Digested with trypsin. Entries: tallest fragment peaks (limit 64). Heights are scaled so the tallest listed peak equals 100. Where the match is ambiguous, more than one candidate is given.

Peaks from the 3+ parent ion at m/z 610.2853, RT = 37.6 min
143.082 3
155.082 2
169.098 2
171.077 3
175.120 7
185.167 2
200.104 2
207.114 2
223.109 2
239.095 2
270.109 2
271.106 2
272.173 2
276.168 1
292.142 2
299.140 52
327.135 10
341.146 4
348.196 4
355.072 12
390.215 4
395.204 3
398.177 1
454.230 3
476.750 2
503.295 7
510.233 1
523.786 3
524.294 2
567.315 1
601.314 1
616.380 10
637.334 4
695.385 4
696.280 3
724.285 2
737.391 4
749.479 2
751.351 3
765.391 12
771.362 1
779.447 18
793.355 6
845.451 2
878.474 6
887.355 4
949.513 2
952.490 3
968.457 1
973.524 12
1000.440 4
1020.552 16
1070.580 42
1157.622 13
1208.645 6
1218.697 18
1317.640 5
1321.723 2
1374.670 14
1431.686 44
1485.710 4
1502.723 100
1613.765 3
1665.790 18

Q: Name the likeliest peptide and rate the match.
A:
#1 YYAGGC[+57.0215]SPH[+57.0215]YILNTR	highly likely

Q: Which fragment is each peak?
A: 175.120 -> y1 | 276.168 -> y2 | 390.215 -> y3 | 503.295 -> y4 | 616.380 -> y5 | 779.447 -> y6 | 973.524 -> y7 | 1070.580 -> y8 | 1157.622 -> y9 | 1317.640 -> y10 | 1374.670 -> y11 | 1431.686 -> y12 | 1502.723 -> y13 | 1665.790 -> y14 | 327.135 -> b2 | 398.177 -> b3 | 1485.710 -> y13-NH3 | 299.140 -> a2 | 292.142 -> internal-PH[+57.0215]